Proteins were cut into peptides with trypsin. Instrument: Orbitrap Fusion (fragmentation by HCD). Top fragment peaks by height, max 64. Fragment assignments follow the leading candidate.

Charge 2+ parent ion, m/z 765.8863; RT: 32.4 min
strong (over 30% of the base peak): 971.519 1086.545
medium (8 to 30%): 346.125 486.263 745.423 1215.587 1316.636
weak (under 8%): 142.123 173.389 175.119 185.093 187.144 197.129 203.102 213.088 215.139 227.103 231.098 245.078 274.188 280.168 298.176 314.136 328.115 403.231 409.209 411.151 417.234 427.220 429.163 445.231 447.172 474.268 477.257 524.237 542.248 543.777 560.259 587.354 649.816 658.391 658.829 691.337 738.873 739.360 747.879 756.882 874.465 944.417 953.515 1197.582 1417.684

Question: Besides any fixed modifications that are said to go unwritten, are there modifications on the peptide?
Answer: Modifications to report: none.

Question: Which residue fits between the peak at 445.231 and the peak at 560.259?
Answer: The step is 115.028; aspartate (D) has residue mass 115.027 and matches it.

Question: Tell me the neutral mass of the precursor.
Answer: That works out to 1529.758 Da: (m/z − 1.00728) × 2.

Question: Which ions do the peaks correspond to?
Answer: 175.119 y1 +R, 274.188 y2 +V, 403.231 y3 +E, 474.268 y4 +A, 587.354 y5 +L, 658.391 y6 +A, 745.423 y7 +S, 874.465 y8 +E, 971.519 y9 +P, 486.263 y9++, 1086.545 y10 +D, 543.777 y10++, 1215.587 y11 +E, 1316.636 y12 +T, 1417.684 y13 +T, 215.139 b2 +LT, 445.231 b4 +TE, 560.259 b5 +D, 944.417 b9, 953.515 y9-H2O, 477.257 y9-H2O++, 1197.582 y11-H2O, 649.816 y12-H2O++, 197.129 b2-H2O, 298.176 b3-H2O, 427.220 b4-H2O, 542.248 b5-H2O, 187.144 a2, 417.234 a4, 756.882 parent-H2O++, 185.093 int(DP-CO), 203.102 int(TT), 213.088 int(DP), 227.103 int(PE), 231.098 int(TE), 245.078 int(ED), 314.136 int(PES), 328.115 int(TED-H2O), 346.125 int(TED), 429.163 int(DPES), 447.172 int(TTED)

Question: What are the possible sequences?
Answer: LTTEDPESALAEVR
Chance of being right: 0.99
Runners-up: none found